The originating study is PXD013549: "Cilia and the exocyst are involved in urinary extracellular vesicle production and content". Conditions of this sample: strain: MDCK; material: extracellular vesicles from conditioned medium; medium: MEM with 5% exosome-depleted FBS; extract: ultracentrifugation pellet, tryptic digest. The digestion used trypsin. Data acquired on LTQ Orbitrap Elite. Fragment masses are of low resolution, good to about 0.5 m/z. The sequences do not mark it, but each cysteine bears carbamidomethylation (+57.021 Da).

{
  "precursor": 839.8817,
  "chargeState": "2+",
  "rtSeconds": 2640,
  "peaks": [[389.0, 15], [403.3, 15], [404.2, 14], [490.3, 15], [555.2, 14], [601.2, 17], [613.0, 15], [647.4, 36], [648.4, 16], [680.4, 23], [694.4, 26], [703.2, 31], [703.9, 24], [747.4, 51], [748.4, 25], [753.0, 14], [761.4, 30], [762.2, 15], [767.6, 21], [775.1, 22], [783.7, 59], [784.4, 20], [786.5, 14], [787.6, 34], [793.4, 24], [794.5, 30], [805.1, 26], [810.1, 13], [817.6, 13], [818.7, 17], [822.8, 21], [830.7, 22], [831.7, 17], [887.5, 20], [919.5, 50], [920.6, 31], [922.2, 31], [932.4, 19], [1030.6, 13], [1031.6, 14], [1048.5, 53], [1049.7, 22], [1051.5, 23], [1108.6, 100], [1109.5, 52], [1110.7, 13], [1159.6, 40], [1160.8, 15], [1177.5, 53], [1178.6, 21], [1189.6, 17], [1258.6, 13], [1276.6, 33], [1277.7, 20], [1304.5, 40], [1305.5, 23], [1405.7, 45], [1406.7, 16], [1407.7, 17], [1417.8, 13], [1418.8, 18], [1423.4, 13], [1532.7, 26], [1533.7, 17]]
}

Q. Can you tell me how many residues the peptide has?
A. 14 residues long.

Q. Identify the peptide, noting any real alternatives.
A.
1) ICEVEEGDKEDIDK (prob. 0.99)

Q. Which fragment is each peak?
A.
y4 490.3
y6 747.4
y8 919.5
y9 1048.5
y10 1177.5
y11 1276.6
y12 1405.7
y12^2 703.2
y13^2 783.7
b3 403.3
b8 932.4
b10 1189.6
b11 1304.5
b12 1417.8
b13 1532.7
y5-H2O 601.2
y11-H2O 1258.6
p-H2O^2 830.7
y6+i 748.4
y8+i 920.6
y9+i 1049.7
y10+i 1178.6
y11+i 1277.7
b11+i 1305.5
y12+i 1406.7
b13+i 1533.7

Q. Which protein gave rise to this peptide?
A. aldehyde dehydrogenase (NAD(+)) (ALDH1A1, A0A8C0RUB5), residues 49 to 62.

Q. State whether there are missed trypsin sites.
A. Missed cleavages: 1; C-terminal to K9.

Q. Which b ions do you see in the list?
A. b3, b8, b10, b11, b12 and b13.